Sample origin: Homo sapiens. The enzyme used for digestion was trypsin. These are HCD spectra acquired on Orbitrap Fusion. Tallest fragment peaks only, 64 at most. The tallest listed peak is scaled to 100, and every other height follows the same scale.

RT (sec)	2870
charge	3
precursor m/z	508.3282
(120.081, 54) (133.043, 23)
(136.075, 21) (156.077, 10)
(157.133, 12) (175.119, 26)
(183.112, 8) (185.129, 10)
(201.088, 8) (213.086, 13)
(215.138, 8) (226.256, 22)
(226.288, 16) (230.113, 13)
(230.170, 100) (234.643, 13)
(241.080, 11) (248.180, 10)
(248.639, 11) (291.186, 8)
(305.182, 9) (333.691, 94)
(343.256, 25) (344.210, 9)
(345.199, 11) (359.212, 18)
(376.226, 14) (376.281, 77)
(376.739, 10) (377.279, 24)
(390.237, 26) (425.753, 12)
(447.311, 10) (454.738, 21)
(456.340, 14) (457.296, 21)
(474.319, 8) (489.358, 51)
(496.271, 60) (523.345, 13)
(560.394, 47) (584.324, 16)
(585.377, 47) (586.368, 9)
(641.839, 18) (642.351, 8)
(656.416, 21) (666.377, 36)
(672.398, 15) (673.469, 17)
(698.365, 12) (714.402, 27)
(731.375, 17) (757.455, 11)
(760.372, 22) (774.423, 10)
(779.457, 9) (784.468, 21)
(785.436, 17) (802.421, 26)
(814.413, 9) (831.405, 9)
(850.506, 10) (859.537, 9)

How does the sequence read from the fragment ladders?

Converting the precursor at m/z 508.3282 (3+) to neutral mass gives 1521.963 Da.

y ladder from the C-terminus, baseline water + proton = 19.018:
y1 376.281: +357.263 = K(+229.16)
y2 489.358: +113.077 = L/I
y3 560.394: +71.036 = A
Spacing between the final y ion and MH+: 962.58 = a gap, not read here

b ladder, read from the N-terminal end, beginning with a proton (1.007):
b1 359.212: +358.205 = E with the terminal +229.16
b2 496.271: +137.059 = H
b4 666.377: +170.106 = possibly A + V, or G + L/I
b5 779.457: +113.080 = L/I
b6 850.506: +71.049 = A

Between the cleavages of b 850.506 and y 560.394, by the precursor mass: 113.08 = L/I

Reading, N- to C-terminus: (+229.16)-EH[170.106]LALALK(+229.16) (unresolved stretches are given as masses). L stands for leucine or isoleucine, which have the same mass.

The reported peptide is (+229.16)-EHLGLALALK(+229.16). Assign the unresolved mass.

170.106 Da is LG, whose residues add up to 170.106.
Its calculated mass is 1521.965 Da, and the precursor gives 1521.963.

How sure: high, 99%
Assigned peaks: 230.170 -> cleaved tag, 248.639 -> b2(2+), 305.182 -> b3(2+), 333.691 -> b4(2+), 359.212 -> b1, 376.281 -> y1, 390.237 -> b5(2+), 425.753 -> b6(2+), 489.358 -> y2, 496.271 -> b2, 560.394 -> y3, 666.377 -> b4, 779.457 -> b5, 850.506 -> b6